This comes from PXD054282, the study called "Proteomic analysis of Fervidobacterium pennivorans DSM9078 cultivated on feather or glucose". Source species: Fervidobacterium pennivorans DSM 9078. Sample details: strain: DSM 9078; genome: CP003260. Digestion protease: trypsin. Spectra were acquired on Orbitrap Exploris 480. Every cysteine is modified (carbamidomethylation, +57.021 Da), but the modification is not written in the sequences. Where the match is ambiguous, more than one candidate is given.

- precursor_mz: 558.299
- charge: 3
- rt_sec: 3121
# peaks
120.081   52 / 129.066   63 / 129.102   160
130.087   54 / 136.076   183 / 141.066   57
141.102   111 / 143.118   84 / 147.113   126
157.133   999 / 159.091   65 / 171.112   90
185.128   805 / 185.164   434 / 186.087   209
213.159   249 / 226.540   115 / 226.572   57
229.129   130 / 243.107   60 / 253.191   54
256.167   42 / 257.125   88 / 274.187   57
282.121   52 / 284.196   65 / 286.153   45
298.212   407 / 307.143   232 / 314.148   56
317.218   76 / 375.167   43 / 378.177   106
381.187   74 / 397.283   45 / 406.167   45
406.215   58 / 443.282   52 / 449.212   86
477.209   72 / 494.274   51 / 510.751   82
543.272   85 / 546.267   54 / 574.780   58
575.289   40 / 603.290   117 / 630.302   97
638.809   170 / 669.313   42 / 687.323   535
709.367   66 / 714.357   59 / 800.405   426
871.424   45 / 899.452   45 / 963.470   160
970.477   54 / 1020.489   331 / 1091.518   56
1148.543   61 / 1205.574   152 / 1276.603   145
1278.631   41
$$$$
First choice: AILVAGGAGYIGSHVCK, 99%
PTMs: only the fixed ones | Molecular formula: C74H121N21O21S | Monoisotopic mass: 1671.8767 Da | Explained intensity: 80% | Cleavages seen: 15 of 16 | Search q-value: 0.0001 | Protein: UDP-glucose 4-epimerase (Ferpe_1485, H9UDG1) | Position in protein: 2-18 | Taxon: Fervidobacterium pennivorans | Observed mass: 1671.875 Da
Annotated peaks: 147.11 y1 +K, 307.14 y2 +C, 406.22 y3 +V, 543.27 y4 +H, 630.30 y5 +S, 687.32 y6 +G, 800.41 y7 +I, 963.47 y8 +Y, 1020.49 y9 +G, 510.75 y9++, 1091.52 y10 +A, 546.27 y10++, 1148.54 y11 +G, 574.78 y11++, 1205.57 y12 +G, 603.29 y12++, 1276.60 y13 +A, 638.81 y13++, 185.13 b2 +AI, 298.21 b3 +L, 397.28 b4 +V, 129.10 y1-H2O, 130.09 y1-NH3, 669.31 y6-H2O, 157.13 a2, 129.07 internal AG, 143.12 internal VA-CO, 171.11 internal VA, 185.16 internal LV-CO, 186.09 internal AGG, 213.16 internal LV, 243.11 internal GGAG, 257.13 internal AGGA, 282.12 internal GSH, 284.20 internal LVA, 381.19 internal GSHV, 136.08 Y immonium